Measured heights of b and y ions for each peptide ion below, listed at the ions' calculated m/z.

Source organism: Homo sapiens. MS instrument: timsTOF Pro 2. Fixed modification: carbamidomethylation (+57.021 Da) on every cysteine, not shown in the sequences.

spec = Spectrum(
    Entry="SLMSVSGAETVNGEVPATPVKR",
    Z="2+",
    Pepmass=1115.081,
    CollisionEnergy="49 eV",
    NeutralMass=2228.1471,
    ions=[(1266.716, 77, "y12"), (1167.648, 100, "y11"), (1053.605, 80, "y10"), (963.445, 15, "b10"), (867.541, 41, "y8"), (768.473, 17, "y7"), (662.318, 17, "b7"), (605.296, 48, "b6"), (499.335, 35, "y4")]
)

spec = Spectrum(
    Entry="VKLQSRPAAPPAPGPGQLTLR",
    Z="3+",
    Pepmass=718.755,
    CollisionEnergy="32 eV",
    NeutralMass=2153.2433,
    ions=[(1216.716, 19, "b12"), (1203.684, 4, "y12"), (1106.632, 4, "y11"), (1009.579, 14, "y10"), (964.047, 42, "y19²⁺"), (951.573, 22, "b9"), (938.542, 19, "y9"), (907.505, 28, "y18²⁺"), (843.476, 31, "y17²⁺"), (841.489, 9, "y8"), (799.960, 38, "y16²⁺"), (784.468, 34, "y7"), (712.446, 29, "b6"), (687.415, 8, "y6"), (685.899, 10, "b14²⁺"), (657.388, 24, "b13²⁺"), (637.864, 29, "y13²⁺"), (608.862, 54, "b12²⁺"), (602.346, 100, "y12²⁺"), (573.343, 23, "b11²⁺"), (556.345, 11, "b5"), (553.819, 28, "y11²⁺"), (524.817, 48, "b10²⁺"), (502.335, 23, "y4"), (476.290, 24, "b9²⁺"), (469.775, 75, "y9²⁺"), (469.313, 12, "b4"), (421.248, 19, "y8²⁺"), (392.737, 4, "y7²⁺"), (389.251, 13, "y3"), (341.255, 5, "b3"), (288.203, 21, "y2"), (228.171, 17, "b2")]
)

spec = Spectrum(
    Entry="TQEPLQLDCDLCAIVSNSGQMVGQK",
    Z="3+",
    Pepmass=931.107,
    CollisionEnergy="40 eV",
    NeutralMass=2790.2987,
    ions=[(1473.635, 47, "b12"), (1247.641, 79, "y12"), (1200.520, 83, "b10"), (1035.489, 47, "y10"), (948.457, 21, "y9"), (697.352, 19, "b6"), (569.293, 100, "b5"), (562.302, 25, "y5"), (431.261, 68, "y4"), (359.156, 53, "b3"), (332.193, 91, "y3")]
)

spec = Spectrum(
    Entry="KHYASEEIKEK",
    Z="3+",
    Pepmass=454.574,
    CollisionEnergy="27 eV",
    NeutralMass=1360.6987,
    ions=[(958.463, 26, "b8"), (933.489, 45, "y8"), (862.452, 33, "y7"), (845.379, 49, "b7"), (716.336, 42, "b6"), (646.377, 46, "y5"), (617.309, 30, "y10²⁺"), (517.334, 59, "y4"), (500.262, 57, "b4"), (429.224, 100, "b3"), (423.193, 23, "b7²⁺"), (404.250, 71, "y3")]
)

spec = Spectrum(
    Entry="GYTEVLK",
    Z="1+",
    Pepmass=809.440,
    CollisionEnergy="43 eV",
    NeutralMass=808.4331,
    ions=[(663.335, 19, "b6"), (550.251, 100, "b5"), (488.308, 37, "y4"), (451.182, 89, "b4"), (359.265, 29, "y3"), (322.140, 94, "b3"), (260.197, 58, "y2")]
)